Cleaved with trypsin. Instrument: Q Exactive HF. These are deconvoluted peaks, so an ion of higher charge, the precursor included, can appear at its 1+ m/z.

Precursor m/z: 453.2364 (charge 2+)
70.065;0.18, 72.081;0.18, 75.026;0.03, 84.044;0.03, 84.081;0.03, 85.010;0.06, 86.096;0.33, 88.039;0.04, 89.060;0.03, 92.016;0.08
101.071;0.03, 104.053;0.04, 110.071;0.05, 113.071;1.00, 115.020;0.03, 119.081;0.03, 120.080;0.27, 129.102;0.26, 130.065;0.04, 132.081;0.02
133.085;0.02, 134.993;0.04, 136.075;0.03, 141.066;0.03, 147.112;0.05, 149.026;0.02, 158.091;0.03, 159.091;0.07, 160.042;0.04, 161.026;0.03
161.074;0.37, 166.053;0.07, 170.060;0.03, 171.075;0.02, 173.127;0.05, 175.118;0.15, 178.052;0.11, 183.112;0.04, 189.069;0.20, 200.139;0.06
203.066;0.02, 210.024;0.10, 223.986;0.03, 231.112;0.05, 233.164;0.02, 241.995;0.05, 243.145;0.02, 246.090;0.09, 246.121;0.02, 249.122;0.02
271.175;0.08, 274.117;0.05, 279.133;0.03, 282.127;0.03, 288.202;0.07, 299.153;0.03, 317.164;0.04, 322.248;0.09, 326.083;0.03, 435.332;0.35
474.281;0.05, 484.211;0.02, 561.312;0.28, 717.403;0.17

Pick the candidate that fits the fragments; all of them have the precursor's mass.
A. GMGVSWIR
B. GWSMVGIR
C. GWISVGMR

The peptide is GMGVSWIR (A). Matched b and y ions stand at 7 for A, 2 for B and 1 for C.

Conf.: 99%
Fragment assignments: {"72.08": "V immonium", "86.10": "L/I immonium", "104.05": "M immonium", "158.09": "y1-NH3", "159.09": "W immonium", "161.07": "a2", "175.12": "y1", "189.07": "b2", "246.09": "b3", "271.18": "y2-NH3", "288.20": "y2", "474.28": "y3", "561.31": "y4", "717.40": "y6"}